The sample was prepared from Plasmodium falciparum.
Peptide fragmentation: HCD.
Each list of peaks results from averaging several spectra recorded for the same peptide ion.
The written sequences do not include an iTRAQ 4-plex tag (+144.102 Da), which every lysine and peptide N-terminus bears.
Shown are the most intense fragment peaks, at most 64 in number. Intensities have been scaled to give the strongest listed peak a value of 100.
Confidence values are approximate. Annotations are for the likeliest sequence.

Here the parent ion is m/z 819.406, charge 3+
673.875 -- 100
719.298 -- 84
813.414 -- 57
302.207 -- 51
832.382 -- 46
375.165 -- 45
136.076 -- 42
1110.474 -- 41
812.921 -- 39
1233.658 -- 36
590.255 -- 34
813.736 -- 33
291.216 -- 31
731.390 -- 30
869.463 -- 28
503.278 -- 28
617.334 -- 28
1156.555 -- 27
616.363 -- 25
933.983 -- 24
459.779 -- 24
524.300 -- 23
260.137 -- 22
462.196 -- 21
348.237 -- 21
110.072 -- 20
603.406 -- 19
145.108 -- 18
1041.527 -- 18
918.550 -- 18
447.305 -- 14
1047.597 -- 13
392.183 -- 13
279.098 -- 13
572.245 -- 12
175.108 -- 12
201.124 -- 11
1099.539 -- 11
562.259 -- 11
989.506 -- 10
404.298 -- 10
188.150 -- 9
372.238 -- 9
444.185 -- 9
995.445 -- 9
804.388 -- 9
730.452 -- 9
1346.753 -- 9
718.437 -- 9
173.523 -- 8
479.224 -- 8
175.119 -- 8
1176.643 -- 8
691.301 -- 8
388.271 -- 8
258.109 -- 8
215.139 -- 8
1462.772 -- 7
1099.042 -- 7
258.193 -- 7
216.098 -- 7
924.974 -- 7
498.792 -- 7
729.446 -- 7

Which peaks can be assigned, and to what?
y_1 (291.216) | y_2 (348.237) | y_3 (447.305) | y_4 (603.406) | y_4++ (302.207) | y_5 (718.437) | y_7 (918.550) | y_7++ (459.779) | y_8 (1047.597) | y_8++ (524.300) | y_9 (1176.643) | y_10 (1233.658) | y_10++ (617.334) | y_11 (1346.753) | y_11++ (673.875) | y_12++ (731.390) | y_13++ (812.921) | y_14++ (869.463) | y_15++ (933.983) | y_17++ (1041.527) | y_18++ (1099.042) | b_1 (260.137) | b_2 (375.165) | b_3 (462.196) | b_4 (590.255) | b_5 (719.298) | b_6 (832.382) | b_7 (995.445) | b_8 (1110.474) | y_15-H2O++ (924.974) | y_16-NH3++ (989.506) | b_3-H2O (444.185) | b_4-H2O (572.245) | a_4 (562.259) | a_5 (691.301) | a_6 (804.388) | prec-NH3+++ (813.736) | int SL (201.124) | int SQ (216.098) | int QE (258.109) | int YD (279.098) | int LYD (392.183) | immonium Y (136.076) | cleaved tag (145.108) | y_13++ iso1 (813.414) | y_18++ iso1 (1099.539)

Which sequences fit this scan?
DDSQELYDIGEESLDRVGK (confidence 0.99)

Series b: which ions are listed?
b1, b2, b3, b4, b5, b6, b7 and b8.